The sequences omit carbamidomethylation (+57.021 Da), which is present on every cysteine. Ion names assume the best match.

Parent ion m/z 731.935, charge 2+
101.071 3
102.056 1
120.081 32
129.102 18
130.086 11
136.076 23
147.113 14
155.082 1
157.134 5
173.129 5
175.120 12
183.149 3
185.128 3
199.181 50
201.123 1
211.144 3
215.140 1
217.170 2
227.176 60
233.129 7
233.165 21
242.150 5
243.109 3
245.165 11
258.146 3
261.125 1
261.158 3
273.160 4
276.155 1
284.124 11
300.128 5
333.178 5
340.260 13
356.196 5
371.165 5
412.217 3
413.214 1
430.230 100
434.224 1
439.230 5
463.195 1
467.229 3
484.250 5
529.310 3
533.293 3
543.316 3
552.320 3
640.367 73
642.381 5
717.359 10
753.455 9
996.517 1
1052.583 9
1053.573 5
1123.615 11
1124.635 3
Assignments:
* 101.071 = immonium Q
* 102.056 = immonium E
* 129.102 = y1-H2O
* 130.086 = y1-NH3
* 147.113 = y1
* 155.082 = internal PG
* 157.134 = internal LA-CO
* 183.149 = internal IP-CO
* 185.128 = internal LA
* 199.181 = a2
* 211.144 = internal IP
* 227.176 = b2
* 242.150 = internal QI
* 243.109 = internal NQ
* 258.146 = y2-H2O
* 276.155 = y2
* 284.124 = internal PGE
* 300.128 = internal GNQ
* 333.178 = y3
* 340.260 = b3
* 356.196 = internal NQI
* 371.165 = internal AGNQ
* 412.217 = y4-H2O
* 413.214 = internal GNQI
* 430.230 = y4
* 543.316 = y5
* 640.367 = y6
* 753.455 = y7
* 1052.583 = y10
* 1123.615 = y11
Putative IDs: {"LLLAGNQIPLPGEK": 0.99}
Monoisotopic mass: 1461.8555 Da; Protein match: ER membrane protein complex subunit 1 (LMXM_33_4130, E9B5K8); Location: 704-717; Organism: Leishmania mexicana; Precursor neutral mass: 1461.855 Da; Residues whose order the peaks leave open: G5-Q7

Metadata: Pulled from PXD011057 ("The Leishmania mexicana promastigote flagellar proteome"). This sample is of Leishmania mexicana MHOM/GT/2001/U1103 origin. Recorded for this sample: run type: fraction series; time: promastigote stage; material: deflagellated cell bodies; extract: detergent-soluble (1% octylglucoside supernatant); fraction: gel slice 3. The peptides come from proteins digested with trypsin. Spectra were acquired on Q Exactive.